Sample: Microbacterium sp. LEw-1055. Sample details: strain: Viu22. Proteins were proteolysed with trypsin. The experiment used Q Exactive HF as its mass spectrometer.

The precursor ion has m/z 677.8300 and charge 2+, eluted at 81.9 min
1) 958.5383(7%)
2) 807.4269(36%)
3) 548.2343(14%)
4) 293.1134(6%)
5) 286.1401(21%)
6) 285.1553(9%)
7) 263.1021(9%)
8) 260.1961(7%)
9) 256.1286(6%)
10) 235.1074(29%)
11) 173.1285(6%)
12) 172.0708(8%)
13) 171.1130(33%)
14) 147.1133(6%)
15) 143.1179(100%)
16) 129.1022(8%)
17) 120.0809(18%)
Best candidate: AVDFDPSAYEIK
Posterior probability: 90%
Also possible: nothing close
Theoretical neutral mass: 1353.6452 Da; Residues the ladder does not order: A1-V2, F4-D5, P6-E10
Fragment assignments: y1 at 147.1133, y2 at 260.1961, y7 at 807.4269, b2 at 171.1130, b3 at 286.1401, b5 at 548.2343, y1-H2O at 129.1022, a2 at 143.1179, internal-AY at 235.1074, internal-PSA at 256.1286, internal-DF at 263.1021, internal-YE at 293.1134, imm(F) at 120.0809